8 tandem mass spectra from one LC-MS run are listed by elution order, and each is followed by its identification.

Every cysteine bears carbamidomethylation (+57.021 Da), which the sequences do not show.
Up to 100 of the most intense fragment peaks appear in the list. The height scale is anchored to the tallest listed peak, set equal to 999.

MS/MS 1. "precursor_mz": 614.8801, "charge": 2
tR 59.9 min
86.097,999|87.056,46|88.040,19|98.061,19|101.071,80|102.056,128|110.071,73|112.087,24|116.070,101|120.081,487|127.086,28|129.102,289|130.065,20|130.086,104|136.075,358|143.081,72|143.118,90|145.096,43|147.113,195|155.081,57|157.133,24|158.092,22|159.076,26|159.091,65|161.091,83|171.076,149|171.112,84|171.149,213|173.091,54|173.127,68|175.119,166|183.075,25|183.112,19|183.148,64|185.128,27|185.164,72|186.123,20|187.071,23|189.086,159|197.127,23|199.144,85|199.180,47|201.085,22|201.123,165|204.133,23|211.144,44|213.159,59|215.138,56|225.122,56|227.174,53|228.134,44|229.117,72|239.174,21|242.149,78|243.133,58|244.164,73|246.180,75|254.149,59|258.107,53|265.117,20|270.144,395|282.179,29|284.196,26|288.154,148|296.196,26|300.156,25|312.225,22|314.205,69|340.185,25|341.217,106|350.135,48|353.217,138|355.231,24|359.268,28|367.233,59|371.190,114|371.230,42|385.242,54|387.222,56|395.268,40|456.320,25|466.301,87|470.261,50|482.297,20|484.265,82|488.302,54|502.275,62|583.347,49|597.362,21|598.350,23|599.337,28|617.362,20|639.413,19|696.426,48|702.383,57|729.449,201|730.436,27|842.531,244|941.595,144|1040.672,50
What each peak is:
| m/z | ion |
|---|---|
| 86.097 | imm(L/I) |
| 101.071 | imm(Q) |
| 102.056 | imm(E) |
| 129.102 | y1-18 |
| 130.086 | y1-17 |
| 147.113 | y1 |
| 161.091 | a2 |
| 171.076 | b2-18 |
| 189.086 | b2 |
| 246.180 | y2 |
| 270.144 | b3-18 |
| 288.154 | b3 |
| 312.225 | int. VVL |
| 355.231 | int. LIQ |
| 359.268 | y3 |
| 371.190 | int. IQE |
| 387.222 | b4 |
| 470.261 | int. QELV |
| 482.297 | b5-18 |
| 488.302 | y4 |
| 598.350 | y5-18 |
| 599.337 | y5-17 |
| 729.449 | y6 |
| 842.531 | y7 |
| 941.595 | y8 |
| 1040.672 | y9 |
Candidate sequences:
  STVVLIQELVK, 0.99
Precursor error: +1.5 ppm
Neutral mass: 1227.746 Da

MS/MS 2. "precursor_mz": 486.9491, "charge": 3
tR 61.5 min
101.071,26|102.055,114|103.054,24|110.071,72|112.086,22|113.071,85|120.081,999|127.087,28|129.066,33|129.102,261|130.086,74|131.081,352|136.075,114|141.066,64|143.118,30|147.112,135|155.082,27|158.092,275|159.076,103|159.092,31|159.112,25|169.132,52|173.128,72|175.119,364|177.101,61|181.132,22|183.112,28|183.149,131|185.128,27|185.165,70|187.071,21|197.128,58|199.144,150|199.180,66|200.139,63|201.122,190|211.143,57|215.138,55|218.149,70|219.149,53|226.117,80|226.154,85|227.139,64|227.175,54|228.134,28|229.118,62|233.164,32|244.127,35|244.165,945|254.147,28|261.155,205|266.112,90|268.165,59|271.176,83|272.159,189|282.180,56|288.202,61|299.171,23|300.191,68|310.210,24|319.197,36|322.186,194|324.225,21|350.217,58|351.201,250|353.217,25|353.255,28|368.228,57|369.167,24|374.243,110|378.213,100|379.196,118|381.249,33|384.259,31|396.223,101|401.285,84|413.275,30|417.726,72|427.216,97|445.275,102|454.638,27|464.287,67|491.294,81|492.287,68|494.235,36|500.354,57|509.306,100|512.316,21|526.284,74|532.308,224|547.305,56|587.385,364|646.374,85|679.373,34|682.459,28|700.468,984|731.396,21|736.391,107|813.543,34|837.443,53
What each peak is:
| m/z | ion |
|---|---|
| 101.071 | a1 |
| 120.081 | imm(F) |
| 129.102 | y1-18 |
| 130.086 | y1-17 |
| 131.081 | y2^2 |
| 147.112 | y1 |
| 158.092 | a2 |
| 244.127 | y2-17 |
| 254.147 | int. LTG-18 |
| 261.155 | y2 |
| 266.112 | b3-17 |
| 268.165 | int. GPI |
| 272.159 | int. LTG |
| 299.171 | int. ALN |
| 324.225 | int. PII |
| 368.228 | a4 |
| 378.213 | b4-18 |
| 379.196 | b4-17 |
| 381.249 | int. GPII |
| 396.223 | b4 |
| 445.275 | y4 |
| 491.294 | b5-18 |
| 509.306 | b5 |
| 532.308 | y5 |
| 679.373 | y6 |
| 736.391 | y7 |
| 837.443 | y8 |
Candidate sequences:
  QGPIILTGFSALNK, 0.99
Precursor error: +0.9 ppm
Neutral mass: 1457.825 Da
Likely interfering peptide: VPTIDVSVVDLTAK (3+), giving b2 197.128, y2 218.149, y3 319.197, b5 526.284, y5 547.305, y6 646.374

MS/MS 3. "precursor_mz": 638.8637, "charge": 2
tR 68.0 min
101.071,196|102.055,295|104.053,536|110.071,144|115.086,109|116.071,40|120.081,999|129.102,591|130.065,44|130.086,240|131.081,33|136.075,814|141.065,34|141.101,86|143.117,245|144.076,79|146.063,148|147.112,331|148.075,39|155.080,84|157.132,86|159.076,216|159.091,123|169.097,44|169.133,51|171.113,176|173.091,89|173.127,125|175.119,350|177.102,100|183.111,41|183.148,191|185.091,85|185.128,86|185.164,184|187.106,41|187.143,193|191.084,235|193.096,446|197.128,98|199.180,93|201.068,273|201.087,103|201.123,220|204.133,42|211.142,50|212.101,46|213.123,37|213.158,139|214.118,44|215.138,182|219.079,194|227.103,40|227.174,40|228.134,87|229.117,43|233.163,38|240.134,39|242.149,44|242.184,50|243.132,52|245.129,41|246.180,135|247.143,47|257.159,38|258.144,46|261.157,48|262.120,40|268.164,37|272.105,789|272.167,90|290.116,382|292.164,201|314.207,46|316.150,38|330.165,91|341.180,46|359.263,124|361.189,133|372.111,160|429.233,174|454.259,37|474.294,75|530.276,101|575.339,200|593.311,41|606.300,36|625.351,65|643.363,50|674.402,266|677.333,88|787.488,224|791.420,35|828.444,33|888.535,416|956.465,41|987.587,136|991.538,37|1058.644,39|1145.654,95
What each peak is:
| m/z | ion |
|---|---|
| 104.053 | imm(M) |
| 129.102 | y1-18 |
| 130.086 | y1-17 |
| 147.112 | y1 |
| 191.084 | a2 |
| 201.068 | b2-18 |
| 219.079 | b2 |
| 240.134 | int. SAV-18 |
| 246.180 | y2 |
| 258.144 | int. SAV |
| 262.120 | a3 |
| 272.105 | b3-18 |
| 290.116 | b3 |
| 314.207 | int. VTL |
| 316.150 | int. VTD |
| 330.165 | int. TDL |
| 359.263 | y3 |
| 429.233 | int. LVTD |
| 474.294 | y4 |
| 575.339 | y5 |
| 674.402 | y6 |
| 787.488 | y7 |
| 888.535 | y8 |
| 1058.644 | y10 |
Candidate sequences:
  MSAVTLVTDLVK, 0.99
Precursor error: +1.6 ppm
Neutral mass: 1275.713 Da

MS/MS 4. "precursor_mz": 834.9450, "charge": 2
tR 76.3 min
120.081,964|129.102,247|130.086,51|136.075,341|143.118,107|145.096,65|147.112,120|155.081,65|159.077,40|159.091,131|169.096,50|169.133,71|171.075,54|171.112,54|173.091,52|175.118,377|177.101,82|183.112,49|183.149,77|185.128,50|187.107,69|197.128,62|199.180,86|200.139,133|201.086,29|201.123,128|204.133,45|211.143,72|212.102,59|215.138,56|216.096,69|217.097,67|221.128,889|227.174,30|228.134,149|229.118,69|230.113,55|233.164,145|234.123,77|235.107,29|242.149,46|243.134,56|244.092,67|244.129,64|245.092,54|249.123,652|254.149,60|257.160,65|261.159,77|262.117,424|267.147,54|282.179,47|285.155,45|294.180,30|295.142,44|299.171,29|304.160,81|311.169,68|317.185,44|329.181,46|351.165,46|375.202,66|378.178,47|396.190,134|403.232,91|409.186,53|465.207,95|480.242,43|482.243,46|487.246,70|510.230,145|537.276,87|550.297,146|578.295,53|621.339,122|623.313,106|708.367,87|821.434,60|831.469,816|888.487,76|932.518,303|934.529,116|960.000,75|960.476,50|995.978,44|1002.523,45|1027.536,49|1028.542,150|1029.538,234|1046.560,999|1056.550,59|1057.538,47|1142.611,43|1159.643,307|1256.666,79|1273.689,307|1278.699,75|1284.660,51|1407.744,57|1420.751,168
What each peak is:
| m/z | ion |
|---|---|
| 120.081 | imm(F) |
| 175.118 | y1 |
| 183.149 | int. PL-28 |
| 185.128 | int. LA |
| 200.139 | int. NI-28 |
| 201.123 | int. VE-28 |
| 211.143 | int. PL |
| 216.096 | int. NT |
| 221.128 | a2 |
| 228.134 | int. NI |
| 229.118 | int. VE |
| 234.123 | int. FN-28 |
| 249.123 | b2 |
| 262.117 | int. FN |
| 267.147 | int. FF-28 |
| 282.179 | int. PLA |
| 295.142 | int. FF |
| 304.160 | y2 |
| 311.169 | int. INT-18 |
| 329.181 | int. INT |
| 375.202 | int. FNI |
| 378.178 | b3-18 |
| 396.190 | b3 |
| 403.232 | y3 |
| 409.186 | int. FFN |
| 510.230 | b4 |
| 550.297 | y4 |
| 621.339 | y5 |
| 623.313 | b5 |
| 831.469 | y7 |
| 932.518 | y8 |
| 1028.542 | y9-18 |
| 1029.538 | y9-17 |
| 1046.560 | y9 |
| 1142.611 | y10-17 |
| 1159.643 | y10 |
| 1256.666 | y11-17 |
| 1273.689 | y11 |
| 1420.751 | y12 |
Candidate sequences:
  TFFNINTPLAFVER, 0.99
Precursor error: +5.0 ppm
Neutral mass: 1667.875 Da

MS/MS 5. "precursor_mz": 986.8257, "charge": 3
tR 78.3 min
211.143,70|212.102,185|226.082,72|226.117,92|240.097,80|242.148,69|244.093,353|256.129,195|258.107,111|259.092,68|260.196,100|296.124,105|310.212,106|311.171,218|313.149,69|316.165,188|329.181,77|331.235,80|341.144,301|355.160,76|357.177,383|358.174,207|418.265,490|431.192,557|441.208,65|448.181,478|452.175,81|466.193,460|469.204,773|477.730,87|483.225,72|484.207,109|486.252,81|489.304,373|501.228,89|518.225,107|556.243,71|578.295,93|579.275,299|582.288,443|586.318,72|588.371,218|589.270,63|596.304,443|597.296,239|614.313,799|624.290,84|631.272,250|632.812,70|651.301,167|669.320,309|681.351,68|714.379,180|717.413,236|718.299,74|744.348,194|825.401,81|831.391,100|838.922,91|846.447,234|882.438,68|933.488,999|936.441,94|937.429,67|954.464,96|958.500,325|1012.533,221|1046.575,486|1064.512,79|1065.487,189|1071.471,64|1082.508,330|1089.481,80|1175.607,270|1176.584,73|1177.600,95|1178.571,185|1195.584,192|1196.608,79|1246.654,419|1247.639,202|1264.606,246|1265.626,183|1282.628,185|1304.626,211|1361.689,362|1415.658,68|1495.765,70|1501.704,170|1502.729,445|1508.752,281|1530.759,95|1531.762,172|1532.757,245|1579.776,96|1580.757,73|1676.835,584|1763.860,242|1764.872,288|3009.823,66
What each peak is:
| m/z | ion |
|---|---|
| 211.143 | int. LP |
| 212.102 | int. PN |
| 226.082 | int. NE-18 |
| 226.117 | b2 |
| 240.097 | int. EQ-18 |
| 242.148 | int. QI |
| 244.093 | int. NE |
| 256.129 | int. SPA |
| 258.107 | int. EQ |
| 259.092 | int. EE |
| 260.196 | y2 |
| 296.124 | b3-17 |
| 311.171 | int. QIS-18 |
| 313.149 | b3 |
| 316.165 | int. PAF |
| 329.181 | int. QIS |
| 331.235 | y3 |
| 341.144 | int. PNE |
| 418.265 | y4 |
| 431.192 | int. PAFD |
| 469.204 | int. PNEQ |
| 483.225 | b5-18 |
| 484.207 | b5-17 |
| 486.252 | int. PSSTL |
| 489.304 | y5 |
| 501.228 | b5 |
| 582.288 | int. PNEQI |
| 586.318 | a6 |
| 588.371 | y6 |
| 596.304 | b6-18 |
| 597.296 | b6-17 |
| 614.313 | b6 |
| 631.272 | int. PAFDAE |
| 669.320 | int. PNEQIS |
| 681.351 | y13^2 |
| 717.413 | y7 |
| 825.401 | b8 |
| 838.922 | y16^2 |
| 846.447 | y8 |
| 882.438 | y17^2 |
| 933.488 | y9 |
| 936.441 | b9-18 |
| 937.429 | b9-17 |
| 954.464 | b9 |
| 1046.575 | y10 |
| 1064.512 | b10-18 |
| 1065.487 | b10-17 |
| 1082.508 | b10 |
| 1175.607 | y11 |
| 1177.600 | b11-18 |
| 1178.571 | b11-17 |
| 1195.584 | b11 |
| 1246.654 | y12 |
| 1264.606 | b12-18 |
| 1282.628 | b12 |
| 1361.689 | y13 |
| 1508.752 | y14 |
| 1579.776 | y15 |
| 1580.757 | b15-17 |
| 1676.835 | y16 |
| 1763.860 | y17 |
| 1764.872 | y17+i |
Candidate sequences:
  QPSSTLPNEQISPAFDAELSEEVASALK, 0.99
Precursor error: +1.6 ppm
Neutral mass: 2957.455 Da

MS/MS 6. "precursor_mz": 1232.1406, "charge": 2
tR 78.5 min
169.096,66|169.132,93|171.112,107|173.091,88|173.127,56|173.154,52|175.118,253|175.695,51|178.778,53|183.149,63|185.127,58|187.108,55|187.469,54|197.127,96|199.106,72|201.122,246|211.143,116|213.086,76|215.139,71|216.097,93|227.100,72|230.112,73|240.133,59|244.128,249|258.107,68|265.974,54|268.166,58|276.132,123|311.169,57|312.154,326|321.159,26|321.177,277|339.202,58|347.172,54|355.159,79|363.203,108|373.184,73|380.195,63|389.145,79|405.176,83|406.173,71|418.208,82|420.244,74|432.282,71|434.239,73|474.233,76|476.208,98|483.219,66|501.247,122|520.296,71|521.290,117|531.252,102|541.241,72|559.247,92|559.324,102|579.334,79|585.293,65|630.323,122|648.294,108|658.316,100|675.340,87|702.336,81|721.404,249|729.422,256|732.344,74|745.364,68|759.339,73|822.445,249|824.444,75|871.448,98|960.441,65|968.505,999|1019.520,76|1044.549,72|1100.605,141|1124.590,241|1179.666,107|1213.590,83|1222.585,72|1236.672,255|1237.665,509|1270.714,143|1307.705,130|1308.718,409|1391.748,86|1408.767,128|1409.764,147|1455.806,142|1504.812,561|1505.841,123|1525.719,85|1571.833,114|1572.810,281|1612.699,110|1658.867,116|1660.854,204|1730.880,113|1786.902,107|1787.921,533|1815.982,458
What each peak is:
| m/z | ion |
|---|---|
| 173.091 | b2 |
| 244.128 | b3 |
| 268.166 | int. PVA |
| 312.154 | int. PVD |
| 347.172 | int. AFQ |
| 355.159 | int. QEP |
| 373.184 | b4-18 |
| 405.176 | int. FQE |
| 418.208 | int. AAFQ |
| 432.282 | y4 |
| 501.247 | b5-18 |
| 648.294 | b6 |
| 745.364 | b7 |
| 871.448 | y7 |
| 968.505 | y8 |
| 1124.590 | y10 |
| 1237.665 | y11 |
| 1308.718 | y12 |
| 1504.812 | y14 |
| 1815.982 | y17 |
Candidate sequences:
  TAAFQEPVDPVALGVPEYFSVVK, 0.99
Precursor error: -2.7 ppm
Neutral mass: 2462.267 Da
Likely interfering peptide: GLSGFNVGASYTAGPLFTSLTVSSK (2+), giving b2 171.112, y3 321.177, y4 420.244, y5 521.290, b7 675.340, y7 721.404, y12 1236.672, y14 1408.767, y15 1571.833

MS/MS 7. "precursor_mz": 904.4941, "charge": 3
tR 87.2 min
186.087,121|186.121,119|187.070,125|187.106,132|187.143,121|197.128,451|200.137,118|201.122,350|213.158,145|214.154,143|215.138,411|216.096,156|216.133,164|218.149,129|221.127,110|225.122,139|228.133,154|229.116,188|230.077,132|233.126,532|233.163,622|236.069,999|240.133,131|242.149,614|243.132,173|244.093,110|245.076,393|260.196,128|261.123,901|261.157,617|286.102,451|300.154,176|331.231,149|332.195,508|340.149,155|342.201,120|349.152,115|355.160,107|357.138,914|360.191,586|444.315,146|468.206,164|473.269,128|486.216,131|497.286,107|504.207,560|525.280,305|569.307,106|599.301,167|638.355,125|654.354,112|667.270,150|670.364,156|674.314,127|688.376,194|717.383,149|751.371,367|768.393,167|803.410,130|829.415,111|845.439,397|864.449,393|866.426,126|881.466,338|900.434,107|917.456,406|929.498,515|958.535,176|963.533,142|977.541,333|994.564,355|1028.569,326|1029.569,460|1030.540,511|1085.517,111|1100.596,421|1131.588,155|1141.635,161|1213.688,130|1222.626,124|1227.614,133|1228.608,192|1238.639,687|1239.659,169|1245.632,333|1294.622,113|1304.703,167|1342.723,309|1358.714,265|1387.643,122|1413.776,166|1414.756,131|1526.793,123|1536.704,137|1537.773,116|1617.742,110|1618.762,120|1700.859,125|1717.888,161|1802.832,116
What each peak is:
| m/z | ion |
|---|---|
| 214.154 | a2 |
| 225.122 | b2-17 |
| 242.149 | b2 |
| 260.196 | y2 |
| 300.154 | int. DLA |
| 331.231 | y3 |
| 360.191 | int. PYV |
| 444.315 | y4 |
| 569.307 | b5 |
| 688.376 | y6 |
| 751.371 | b7-17 |
| 768.393 | b7 |
| 803.410 | y7 |
| 864.449 | b8-17 |
| 900.434 | y8-17 |
| 917.456 | y8 |
| 963.533 | y17-18^2 |
| 977.541 | b9-17 |
| 994.564 | b9 |
| 1030.540 | y9 |
| 1131.588 | y10 |
| 1227.614 | y11-18 |
| 1228.608 | y11-17 |
| 1245.632 | y11 |
| 1358.714 | y12 |
| 1700.859 | y15-17 |
| 1717.888 | y15 |
Candidate sequences:
  LQVNNQALIPYVLNTLNDEDLALK, 0.99
Precursor error: +2.3 ppm
Neutral mass: 2710.460 Da

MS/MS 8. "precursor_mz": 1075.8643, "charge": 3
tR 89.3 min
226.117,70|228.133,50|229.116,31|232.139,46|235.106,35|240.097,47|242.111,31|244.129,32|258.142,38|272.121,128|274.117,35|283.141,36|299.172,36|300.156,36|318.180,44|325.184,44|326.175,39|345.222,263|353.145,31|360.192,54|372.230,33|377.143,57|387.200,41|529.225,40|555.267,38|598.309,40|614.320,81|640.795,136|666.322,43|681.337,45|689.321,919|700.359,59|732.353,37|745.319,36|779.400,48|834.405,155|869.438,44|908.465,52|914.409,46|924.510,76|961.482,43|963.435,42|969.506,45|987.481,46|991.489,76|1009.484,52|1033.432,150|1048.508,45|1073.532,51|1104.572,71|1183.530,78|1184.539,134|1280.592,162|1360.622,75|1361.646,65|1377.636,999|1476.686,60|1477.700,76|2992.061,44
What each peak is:
| m/z | ion |
|---|---|
| 228.133 | int. QV |
| 229.116 | int. DL |
| 232.139 | y2 |
| 235.106 | int. SF |
| 272.121 | int. VDG |
| 318.180 | b3 |
| 345.222 | y3 |
| 614.320 | y6 |
| 640.795 | y12^2 |
| 666.322 | b6 |
| 689.321 | y13^2 |
| 779.400 | b7 |
| 834.405 | y8 |
| 963.435 | y9 |
| 991.489 | b9-18 |
| 1009.484 | b9 |
| 1104.572 | b10-18 |
| 1183.530 | y11 |
| 1280.592 | y12 |
| 1360.622 | y13-17 |
| 1361.646 | b12-18 |
| 1377.636 | y13 |
| 1476.686 | y14 |
| 1477.700 | y14+i |
Candidate sequences:
  VFANSFLETIEQVDGVVPPGYEGYGPDLGR, 0.90
Precursor error: +1.4 ppm
Neutral mass: 3224.571 Da

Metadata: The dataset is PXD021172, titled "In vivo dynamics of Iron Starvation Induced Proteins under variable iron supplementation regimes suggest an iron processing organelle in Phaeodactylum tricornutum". Sample origin: Phaeodactylum tricornutum. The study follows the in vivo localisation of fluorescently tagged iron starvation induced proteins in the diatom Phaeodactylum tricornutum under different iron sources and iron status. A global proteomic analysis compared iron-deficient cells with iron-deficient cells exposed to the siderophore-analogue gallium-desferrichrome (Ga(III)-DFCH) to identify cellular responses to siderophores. Sample conditions: material: cells. Proteolytic enzyme: trypsin. Acquired on Q Exactive Plus.